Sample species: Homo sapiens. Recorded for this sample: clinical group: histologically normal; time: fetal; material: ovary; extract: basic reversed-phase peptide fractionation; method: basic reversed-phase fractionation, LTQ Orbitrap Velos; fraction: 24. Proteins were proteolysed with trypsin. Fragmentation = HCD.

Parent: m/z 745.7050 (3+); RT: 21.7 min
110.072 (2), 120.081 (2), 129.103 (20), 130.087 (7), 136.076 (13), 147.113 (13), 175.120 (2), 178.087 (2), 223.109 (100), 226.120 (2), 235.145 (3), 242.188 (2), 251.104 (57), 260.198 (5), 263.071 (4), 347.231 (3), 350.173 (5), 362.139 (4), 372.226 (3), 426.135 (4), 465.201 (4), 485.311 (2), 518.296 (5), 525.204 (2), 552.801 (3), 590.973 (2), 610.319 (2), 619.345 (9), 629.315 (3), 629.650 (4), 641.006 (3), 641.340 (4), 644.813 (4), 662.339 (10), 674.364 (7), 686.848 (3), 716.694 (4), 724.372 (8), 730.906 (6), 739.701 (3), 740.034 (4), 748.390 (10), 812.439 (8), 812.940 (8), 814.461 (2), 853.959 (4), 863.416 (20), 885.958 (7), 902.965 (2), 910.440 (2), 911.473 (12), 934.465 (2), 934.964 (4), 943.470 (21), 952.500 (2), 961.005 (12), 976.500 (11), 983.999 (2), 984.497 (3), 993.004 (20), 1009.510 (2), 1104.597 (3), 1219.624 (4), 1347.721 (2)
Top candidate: SYVDM(ox)YLKDKLDETGNSLK
Confidence: 99%
Formula: C97H155N23O35S
Error: +6.9 ppm
Explained intensity: 93%
Protein: DNA topoisomerase 2-alpha (TOP2A, P11388)
Protein positions: 269-287
Taxon: Homo sapiens
Observed mass: 2234.093 Da
Matched peaks:
  129.103 y1-H2O+
  130.087 y1-NH3+
  136.076 imm(Y)
  147.113 y1+
  223.109 a2+
  242.188 y2-H2O+
  251.104 b2+
  260.198 y2+
  263.071 DM(ox) internal
  347.231 y3+
  350.173 b3+
  362.139 VDM(ox) internal
  372.226 KDK internal
  426.135 DM(ox)Y internal
  465.201 b4+
  485.311 LKDK internal
  518.296 y5+
  525.204 YVDM(ox) internal
  552.801 y10++
  610.319 y11++
  619.345 y6+
  629.315 y16+++
  629.650 y16+++ iso1
  662.339 y17+++
  674.364 y12++
  686.848 b11++
  716.694 y18+++
  724.372 precursor-CH4SO+++
  730.906 y13++
  739.701 precursor-H2O+++
  740.034 precursor-NH3+++
  748.390 y7+
  812.439 y14++
  812.940 y14++ iso1
  853.959 y15-CH4SO++
  863.416 y8+
  885.958 y15++
  911.473 y16-CH4SO++
  934.465 y16-H2O++
  934.964 y16-NH3++
  943.470 y16++
  961.005 y17-CH4SO++
  976.500 y9+
  983.999 y17-H2O++
  984.497 y17-NH3++
  993.004 y17++
  1104.597 y10+
  1219.624 y11+
  1347.721 y12+